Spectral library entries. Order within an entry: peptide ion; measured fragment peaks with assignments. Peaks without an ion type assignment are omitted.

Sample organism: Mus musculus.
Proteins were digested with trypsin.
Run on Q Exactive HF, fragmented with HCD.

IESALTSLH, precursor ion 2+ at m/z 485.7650
102.0554 24 Imm-E
110.0715 38 Imm-H
156.0768 82 y1
215.1392 100 a2
243.1341 56 b2
269.1579 20 y2
312.1550 8 b3-H2O
330.1662 7 b3
356.1916 22 y3
373.2072 8 SALT internal
457.2406 40 y4
570.3181 15 y5
641.3560 9 y6
710.3811 7 y7-H2O
728.3966 55 y7
839.4256 11 y8-H2O
857.4387 15 y8
ID confidence: secure